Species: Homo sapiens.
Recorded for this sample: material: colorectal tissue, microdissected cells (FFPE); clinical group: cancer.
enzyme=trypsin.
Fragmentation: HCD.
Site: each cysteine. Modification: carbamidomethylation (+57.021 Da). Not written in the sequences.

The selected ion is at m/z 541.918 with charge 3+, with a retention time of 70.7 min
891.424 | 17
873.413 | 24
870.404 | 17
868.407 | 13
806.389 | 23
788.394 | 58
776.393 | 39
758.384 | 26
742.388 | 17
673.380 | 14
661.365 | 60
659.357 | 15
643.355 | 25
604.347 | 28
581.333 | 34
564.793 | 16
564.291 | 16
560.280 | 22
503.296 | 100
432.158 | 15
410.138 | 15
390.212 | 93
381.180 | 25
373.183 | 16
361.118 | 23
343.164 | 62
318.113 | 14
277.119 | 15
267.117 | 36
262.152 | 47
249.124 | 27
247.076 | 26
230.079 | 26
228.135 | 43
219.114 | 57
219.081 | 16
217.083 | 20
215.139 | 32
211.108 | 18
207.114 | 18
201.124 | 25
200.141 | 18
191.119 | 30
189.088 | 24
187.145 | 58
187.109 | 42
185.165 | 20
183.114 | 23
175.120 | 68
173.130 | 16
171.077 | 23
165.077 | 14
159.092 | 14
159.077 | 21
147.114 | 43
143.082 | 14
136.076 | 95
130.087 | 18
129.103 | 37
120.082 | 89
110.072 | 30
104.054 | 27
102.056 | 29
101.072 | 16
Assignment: LNDMASTDDGTLQSR
P(correct): 99%
Mods: none
Molecular formula: C63H106N20O28S
Calculated mass: 1622.7206 Da
Cleavages seen: 10 of 14
Protein match: Ran-binding protein 3 (RANBP3, Q9H6Z4)
Protein positions: 428-442
Protein's organism: Homo sapiens
Observed mass: 1622.732 Da
Residues whose order the peaks leave open: L1-N2, M4-T7
Peaks accounted for: 101.072 imm. Q, 104.054 imm. M, 175.120 y1, 200.141 a2, 211.108 b2-NH3, 228.135 b2, 262.152 y2, 318.113 int(DMA), 343.164 b3, 361.118 int(NDM), 373.183 y3-NH3, 390.212 y3, 432.158 int(NDMA), 503.296 y4, 604.347 y5, 643.355 y6-H2O, 661.365 y6, 758.384 y7-H2O, 776.393 y7, 873.413 y8-H2O, 891.424 y8